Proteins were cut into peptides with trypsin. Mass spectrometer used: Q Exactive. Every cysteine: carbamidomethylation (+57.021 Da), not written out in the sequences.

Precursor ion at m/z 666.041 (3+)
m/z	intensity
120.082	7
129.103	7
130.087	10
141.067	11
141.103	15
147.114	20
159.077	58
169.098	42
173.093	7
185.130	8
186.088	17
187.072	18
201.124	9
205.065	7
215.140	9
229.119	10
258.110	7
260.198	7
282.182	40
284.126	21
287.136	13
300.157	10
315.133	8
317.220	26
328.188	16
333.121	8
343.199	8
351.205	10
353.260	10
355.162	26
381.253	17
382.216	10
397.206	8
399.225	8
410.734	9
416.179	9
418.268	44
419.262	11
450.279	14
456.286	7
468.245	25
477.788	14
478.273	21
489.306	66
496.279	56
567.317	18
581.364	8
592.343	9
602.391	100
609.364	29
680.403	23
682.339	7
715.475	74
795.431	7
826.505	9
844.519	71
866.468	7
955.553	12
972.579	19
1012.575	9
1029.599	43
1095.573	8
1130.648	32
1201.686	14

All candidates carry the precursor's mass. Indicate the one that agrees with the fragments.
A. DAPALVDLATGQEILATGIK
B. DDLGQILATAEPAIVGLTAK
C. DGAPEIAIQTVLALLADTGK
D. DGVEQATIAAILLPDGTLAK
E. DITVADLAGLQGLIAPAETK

Selected: A, DAPALVDLATGQEILATGIK. Matched b and y ion counts: 20 for A, 2 for B, 2 for C, 2 for D and 2 for E.

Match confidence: 0.99
Annotated peaks: 129.103 (y1-H2O), 130.087 (y1-NH3), 141.103 (int. AP-CO), 147.114 (y1), 159.077 (a2), 169.098 (int. AP), 173.093 (int. AT), 185.130 (int. AL), 186.088 (int. GQ), 187.072 (b2), 201.124 (y4-NH3 2+), 229.119 (int. DL), 258.110 (int. QE), 260.198 (y2), 282.182 (int. PAL), 284.126 (b3), 287.136 (int. TGQ), 300.157 (int. DLA), 315.133 (int. GQE), 317.220 (y3), 328.188 (int. LVD), 343.199 (int. LATG), 355.162 (b4), 381.253 (int. PALV), 399.225 (int. ALVD), 416.179 (int. TGQE), 418.268 (y4), 468.245 (b5), 477.788 (y9-H2O 2+), 489.306 (y5), 496.279 (int. PALVD), 567.317 (b6), 592.343 (y12-H2O 2+), 602.391 (y6), 609.364 (int. PALVDL), 682.339 (b7), 715.475 (y7), 795.431 (b8), 826.505 (y8-H2O), 844.519 (y8), 866.468 (b9), 955.553 (y9-NH3), 972.579 (y9), 1012.575 (y10-NH3), 1029.599 (y10), 1130.648 (y11), 1201.686 (y12)